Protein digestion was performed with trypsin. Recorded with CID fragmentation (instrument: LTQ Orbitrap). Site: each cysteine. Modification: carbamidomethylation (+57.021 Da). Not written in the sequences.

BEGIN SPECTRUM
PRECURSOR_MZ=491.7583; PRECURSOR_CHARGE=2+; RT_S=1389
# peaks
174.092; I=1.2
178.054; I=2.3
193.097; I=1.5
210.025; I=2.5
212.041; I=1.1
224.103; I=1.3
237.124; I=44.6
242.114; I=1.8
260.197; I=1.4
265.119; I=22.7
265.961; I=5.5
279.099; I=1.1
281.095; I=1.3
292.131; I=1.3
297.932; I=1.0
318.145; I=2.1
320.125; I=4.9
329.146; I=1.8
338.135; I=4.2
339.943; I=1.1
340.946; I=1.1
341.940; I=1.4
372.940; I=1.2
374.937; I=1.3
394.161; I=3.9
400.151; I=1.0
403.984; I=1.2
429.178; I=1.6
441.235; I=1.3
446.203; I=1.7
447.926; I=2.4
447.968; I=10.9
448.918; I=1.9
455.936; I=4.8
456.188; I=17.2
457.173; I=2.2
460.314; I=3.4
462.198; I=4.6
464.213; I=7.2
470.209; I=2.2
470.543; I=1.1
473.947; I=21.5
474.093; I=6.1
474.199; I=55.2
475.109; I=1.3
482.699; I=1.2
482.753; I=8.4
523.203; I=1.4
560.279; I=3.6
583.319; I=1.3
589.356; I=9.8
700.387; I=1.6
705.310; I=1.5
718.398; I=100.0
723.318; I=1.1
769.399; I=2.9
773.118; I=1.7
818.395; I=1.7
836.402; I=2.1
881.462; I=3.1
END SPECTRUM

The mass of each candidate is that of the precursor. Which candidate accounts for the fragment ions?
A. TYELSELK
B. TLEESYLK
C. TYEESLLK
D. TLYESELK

Best fit: C

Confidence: 0.99
Peaks accounted for: 237.12: a2, 260.20: y2, 265.12: b2, 394.16: b3, 441.24: y7++, 460.31: y4, 482.75: precursor-H2O++, 523.20: b4, 589.36: y5, 700.39: y6-H2O, 705.31: b6-H2O, 718.40: y6, 723.32: b6, 818.40: b7-H2O, 836.40: b7, 881.46: y7